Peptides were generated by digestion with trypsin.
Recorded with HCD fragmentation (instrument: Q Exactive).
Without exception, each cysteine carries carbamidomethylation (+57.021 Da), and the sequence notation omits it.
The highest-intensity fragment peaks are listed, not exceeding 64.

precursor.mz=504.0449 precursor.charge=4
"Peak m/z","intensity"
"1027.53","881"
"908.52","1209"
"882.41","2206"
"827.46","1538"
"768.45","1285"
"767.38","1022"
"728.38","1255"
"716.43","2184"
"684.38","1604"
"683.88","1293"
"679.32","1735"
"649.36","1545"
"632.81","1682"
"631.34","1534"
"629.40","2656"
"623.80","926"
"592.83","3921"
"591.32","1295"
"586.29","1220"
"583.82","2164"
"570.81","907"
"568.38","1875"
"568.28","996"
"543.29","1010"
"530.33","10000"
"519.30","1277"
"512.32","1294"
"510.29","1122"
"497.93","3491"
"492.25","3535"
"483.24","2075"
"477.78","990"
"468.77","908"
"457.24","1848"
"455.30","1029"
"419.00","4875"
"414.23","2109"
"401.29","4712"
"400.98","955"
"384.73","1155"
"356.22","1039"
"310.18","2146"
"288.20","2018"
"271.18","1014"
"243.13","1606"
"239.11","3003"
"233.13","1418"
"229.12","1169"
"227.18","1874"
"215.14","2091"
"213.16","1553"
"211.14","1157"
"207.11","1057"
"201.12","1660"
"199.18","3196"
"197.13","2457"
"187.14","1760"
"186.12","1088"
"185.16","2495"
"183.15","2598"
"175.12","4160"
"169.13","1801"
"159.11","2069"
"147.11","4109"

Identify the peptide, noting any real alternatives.
#1 VPIHIAHVSTELSVELIR (0.99)

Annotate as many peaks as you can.
169.13	a2
175.12	y1
197.13	b2
271.18	y2-17
288.20	y2
356.22	internal ELI
384.73	b7^2
401.29	y3
468.77	b9-18^2
477.78	b9^2
512.32	y4-18
519.30	b10-18^2
530.33	y4
583.82	b11-18^2
592.83	b11^2
629.40	y5
683.88	b13-18^2
684.38	b13-18^2 M+1
716.43	y6
768.45	b7